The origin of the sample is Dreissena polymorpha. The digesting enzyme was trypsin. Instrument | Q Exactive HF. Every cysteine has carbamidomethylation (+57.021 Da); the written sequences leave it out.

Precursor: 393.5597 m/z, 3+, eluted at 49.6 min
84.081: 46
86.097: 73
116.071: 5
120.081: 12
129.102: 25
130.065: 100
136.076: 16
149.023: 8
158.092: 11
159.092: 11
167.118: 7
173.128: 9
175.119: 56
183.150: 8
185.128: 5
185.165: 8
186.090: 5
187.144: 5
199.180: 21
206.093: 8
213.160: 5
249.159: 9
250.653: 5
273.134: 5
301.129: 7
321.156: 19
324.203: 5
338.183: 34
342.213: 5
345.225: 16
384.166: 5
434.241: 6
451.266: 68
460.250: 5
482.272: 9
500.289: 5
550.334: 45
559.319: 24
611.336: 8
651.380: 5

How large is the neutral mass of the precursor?
The calculation (m/z − 1.00728) × 3 returns 1177.657 Da.

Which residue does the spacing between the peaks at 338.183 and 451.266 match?
The spacing comes out at 113.083. That corresponds to leucine or isoleucine (L/I), residue mass 113.084.

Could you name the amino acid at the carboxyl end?
Arginine, R.

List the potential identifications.
* KVNWTVLYR, probability 0.99

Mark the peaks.
- y1, 175.119
- y2, 338.183
- y3, 451.266
- y4, 550.334
- y5, 651.380
- b3, 342.213
- y1-NH3, 158.092
- y2-NH3, 321.156
- y3-NH3, 434.241
- b3-H2O, 324.203
- int. VL-CO, 185.165
- int. VL, 213.160
- int. NW-CO, 273.134
- int. NW, 301.129
- int. WTVL, 500.289
- Imm-K-NH3, 84.081
- Imm-L/I, 86.097
- Imm-Y, 136.076
- Imm-W, 159.092

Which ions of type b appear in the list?
b3.

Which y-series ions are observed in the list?
y1, y2, y3, y4 and y5.